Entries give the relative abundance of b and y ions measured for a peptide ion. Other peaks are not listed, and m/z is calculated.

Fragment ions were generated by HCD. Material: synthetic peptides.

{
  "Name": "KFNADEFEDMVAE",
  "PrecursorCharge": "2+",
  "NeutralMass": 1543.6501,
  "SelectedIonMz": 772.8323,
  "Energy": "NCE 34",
  "peakList": [[148.060,72,"y1"],[219.098,100,"y2"],[276.171,3,"b2"],[318.166,6,"y3"],[390.214,5,"b3"],[461.251,7,"b4"],[491.219,5,"b8^2+"],[548.733,11,"b9^2+"],[576.278,13,"b5"],[705.320,18,"b6"],[852.389,15,"b7"],[981.431,8,"b8"],[1096.458,72,"b9"],[1227.499,33,"b10"],[1326.567,5,"b11"]]
}

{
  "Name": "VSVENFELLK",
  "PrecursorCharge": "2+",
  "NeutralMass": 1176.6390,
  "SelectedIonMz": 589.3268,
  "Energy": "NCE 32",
  "peakList": [[147.113,20,"y1"],[187.108,70,"b2"],[260.197,16,"y2"],[286.176,2,"b3"],[373.281,18,"y3"],[415.219,3,"b4"],[496.277,8,"y8^2+"],[502.324,16,"y4"],[539.793,1,"y9^2+"],[649.392,17,"y5"],[763.435,56,"y6"],[892.477,100,"y7"],[991.546,64,"y8"],[1078.578,72,"y9"]]
}

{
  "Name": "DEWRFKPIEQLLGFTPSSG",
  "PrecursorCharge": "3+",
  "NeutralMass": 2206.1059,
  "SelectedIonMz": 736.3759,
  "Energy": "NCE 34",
  "peakList": [[163.071,46,"y2"],[245.077,5,"b2"],[250.103,13,"y3"],[347.156,100,"y4"],[431.156,1,"b3"],[448.204,11,"y5"],[480.240,1,"b7^2+"],[536.782,2,"b8^2+"],[587.257,10,"b4"],[601.304,3,"b9^2+"],[665.333,8,"b10^2+"],[721.875,16,"b11^2+"],[734.326,9,"b5"],[737.401,2,"y14^2+"],[778.417,10,"b12^2+"],[806.928,12,"b13^2+"],[862.421,14,"b6"],[880.462,8,"b14^2+"],[930.986,9,"b15^2+"],[1066.544,2,"b18^2+"],[1072.557,3,"b8"],[1201.600,2,"b9"],[1329.659,1,"b10"]]
}

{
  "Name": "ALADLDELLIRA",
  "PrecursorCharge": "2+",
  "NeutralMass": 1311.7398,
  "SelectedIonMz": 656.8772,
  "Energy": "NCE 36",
  "peakList": [[185.128,80,"b2"],[246.156,20,"y2"],[256.166,10,"b3"],[359.240,17,"y3"],[371.193,16,"b4"],[472.324,25,"y4"],[484.277,2,"b5"],[585.408,35,"y5"],[714.451,64,"y6"],[728.346,1,"b7"],[829.478,84,"y7"],[942.562,58,"y8"],[1057.589,72,"y9"],[1128.626,100,"y10"],[1241.710,2,"y11"]]
}

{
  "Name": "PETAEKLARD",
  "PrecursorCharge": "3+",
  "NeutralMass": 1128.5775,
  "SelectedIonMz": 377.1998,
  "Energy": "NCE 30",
  "peakList": [[227.103,21,"b2"],[237.637,4,"y4^2+"],[290.146,7,"y2"],[301.685,6,"y5^2+"],[328.150,20,"b3"],[361.183,74,"y3"],[366.206,5,"y6^2+"],[385.208,2,"b7^2+"],[399.187,14,"b4"],[401.725,11,"y7^2+"],[452.248,24,"y8^2+"],[474.267,100,"y4"],[516.770,20,"y9^2+"],[528.230,10,"b5"],[602.362,26,"y5"],[656.325,2,"b6"],[731.405,13,"y6"],[802.442,11,"y7"],[903.489,2,"y8"]]
}

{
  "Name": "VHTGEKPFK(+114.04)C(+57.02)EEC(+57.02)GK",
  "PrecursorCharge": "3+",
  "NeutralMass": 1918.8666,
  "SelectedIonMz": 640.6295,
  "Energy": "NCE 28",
  "peakList": [[147.113,1,"y1"],[204.134,2,"y2"],[237.135,40,"b2"],[338.182,6,"b3"],[364.165,4,"y3"],[569.804,2,"b9^2+"],[634.774,8,"y9^2+"],[698.821,5,"y10^2+"],[782.281,7,"y6"],[791.853,18,"y12^2+"],[842.377,100,"y13^2+"],[910.906,2,"y14^2+"],[1024.419,3,"y7"],[1268.540,10,"y9"]]
}

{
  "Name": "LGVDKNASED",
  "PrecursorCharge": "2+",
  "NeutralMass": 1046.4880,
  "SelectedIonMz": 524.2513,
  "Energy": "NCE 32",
  "peakList": [[134.045,50,"y1"],[171.113,43,"b2"],[263.087,10,"y2"],[270.181,11,"b3"],[350.119,14,"y3"],[385.208,8,"b4"],[663.294,17,"y6"],[698.383,13,"b7"],[778.321,38,"y7"],[785.415,26,"b8"],[877.390,27,"y8"],[914.458,10,"b9"],[934.411,100,"y9"]]
}